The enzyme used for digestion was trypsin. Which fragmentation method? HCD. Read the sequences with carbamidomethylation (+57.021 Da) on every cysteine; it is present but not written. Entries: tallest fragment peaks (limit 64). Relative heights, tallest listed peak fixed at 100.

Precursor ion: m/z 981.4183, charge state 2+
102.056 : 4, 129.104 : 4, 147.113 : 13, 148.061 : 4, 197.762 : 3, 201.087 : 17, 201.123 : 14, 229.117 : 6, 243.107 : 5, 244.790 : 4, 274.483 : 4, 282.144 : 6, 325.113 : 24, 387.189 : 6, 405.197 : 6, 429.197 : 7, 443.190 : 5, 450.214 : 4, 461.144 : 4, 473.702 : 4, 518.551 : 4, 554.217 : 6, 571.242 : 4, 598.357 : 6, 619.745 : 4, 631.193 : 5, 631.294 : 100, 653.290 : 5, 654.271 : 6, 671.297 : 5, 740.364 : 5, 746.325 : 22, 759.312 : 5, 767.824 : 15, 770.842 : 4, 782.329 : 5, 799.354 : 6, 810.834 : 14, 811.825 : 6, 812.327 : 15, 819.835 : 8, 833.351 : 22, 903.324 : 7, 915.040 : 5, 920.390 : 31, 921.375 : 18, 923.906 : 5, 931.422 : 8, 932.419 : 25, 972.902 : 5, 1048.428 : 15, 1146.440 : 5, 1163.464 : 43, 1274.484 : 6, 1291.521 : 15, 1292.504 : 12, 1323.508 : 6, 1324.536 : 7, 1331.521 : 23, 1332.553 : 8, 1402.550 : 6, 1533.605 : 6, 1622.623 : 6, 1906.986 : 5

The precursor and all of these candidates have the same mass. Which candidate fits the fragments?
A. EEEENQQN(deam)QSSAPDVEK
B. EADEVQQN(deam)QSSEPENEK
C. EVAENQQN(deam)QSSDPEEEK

Option C. Series b and y, matched ions: 1 for A, 2 for B and 15 for C.

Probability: 0.85
Could also be: EVAENQQNQ(deam)SSDPEEEK (confidence 0.15)
Ion assignments for the leading candidate:
- a1, 102.056
- y1, 147.113
- internal-AE, 201.087
- a2, 201.123
- b2, 229.117
- internal-NQ, 243.107
- b3-H2O, 282.144
- y3-H2O, 387.189
- y3, 405.197
- b4, 429.197
- internal-AENQ, 443.190
- y5, 631.294
- b6-H2O, 653.290
- b6-NH3, 654.271
- b6, 671.297
- y6, 746.325
- b7-NH3, 782.329
- b7, 799.354
- y7, 833.351
- y8, 920.390
- precursor-NH3++, 972.902
- y9, 1048.428
- y10-NH3, 1146.440
- y10, 1163.464
- y11-NH3, 1274.484
- y11, 1291.521
- b12, 1331.521
- y12-NH3, 1402.550
- y13, 1533.605